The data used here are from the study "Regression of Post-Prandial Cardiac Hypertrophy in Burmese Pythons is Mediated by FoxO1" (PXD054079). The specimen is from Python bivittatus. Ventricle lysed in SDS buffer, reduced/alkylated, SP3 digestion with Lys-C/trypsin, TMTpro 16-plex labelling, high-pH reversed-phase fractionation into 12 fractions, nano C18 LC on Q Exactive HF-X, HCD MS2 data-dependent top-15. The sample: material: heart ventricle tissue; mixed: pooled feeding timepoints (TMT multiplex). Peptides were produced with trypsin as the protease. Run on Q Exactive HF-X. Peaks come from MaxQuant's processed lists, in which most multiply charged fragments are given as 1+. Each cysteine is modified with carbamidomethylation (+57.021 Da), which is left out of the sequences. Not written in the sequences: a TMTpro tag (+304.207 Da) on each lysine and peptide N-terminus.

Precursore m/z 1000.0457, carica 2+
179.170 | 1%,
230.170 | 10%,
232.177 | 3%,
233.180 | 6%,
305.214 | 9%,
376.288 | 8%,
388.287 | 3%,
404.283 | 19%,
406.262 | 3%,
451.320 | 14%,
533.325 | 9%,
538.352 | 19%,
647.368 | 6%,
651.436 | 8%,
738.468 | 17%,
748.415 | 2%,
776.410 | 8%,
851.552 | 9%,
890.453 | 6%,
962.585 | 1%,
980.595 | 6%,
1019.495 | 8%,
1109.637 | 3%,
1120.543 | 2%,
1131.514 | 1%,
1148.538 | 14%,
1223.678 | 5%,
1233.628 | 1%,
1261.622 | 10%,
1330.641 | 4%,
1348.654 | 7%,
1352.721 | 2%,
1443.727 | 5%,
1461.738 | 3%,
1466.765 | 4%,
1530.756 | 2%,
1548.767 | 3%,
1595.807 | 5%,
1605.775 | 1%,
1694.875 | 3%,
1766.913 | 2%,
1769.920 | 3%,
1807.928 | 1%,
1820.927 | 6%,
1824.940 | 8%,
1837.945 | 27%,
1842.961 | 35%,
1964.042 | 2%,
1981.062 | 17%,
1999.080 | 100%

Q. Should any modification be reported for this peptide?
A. Nope.

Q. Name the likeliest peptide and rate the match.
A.
1. VENENEELSLSK 99%

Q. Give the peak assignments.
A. {"305.214": "intact tag", "376.288": "a1+", "404.283": "b1+", "451.320": "y1+", "533.325": "b2+", "538.352": "y2+", "647.368": "b3+", "651.436": "y3+", "738.468": "y4+", "748.415": "a4+", "776.410": "b4+", "851.552": "y5+", "890.453": "b5+", "962.585": "y6-H2O+", "980.595": "y6+", "1019.495": "b6+", "1109.637": "y7+", "1120.543": "a7+", "1131.514": "b7-NH3+", "1148.538": "b7+", "1223.678": "y8+", "1233.628": "a8+", "1261.622": "b8+", "1330.641": "b9-H2O+", "1348.654": "b9+", "1352.721": "y9+", "1443.727": "b10-H2O+", "1461.738": "b10+", "1466.765": "y10+", "1530.756": "b11-H2O+", "1548.767": "b11+", "1595.807": "y11+", "1999.080": "prec+"}

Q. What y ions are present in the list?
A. y1, y2, y3, y4, y5, y6, y7, y8, y9, y10 and y11.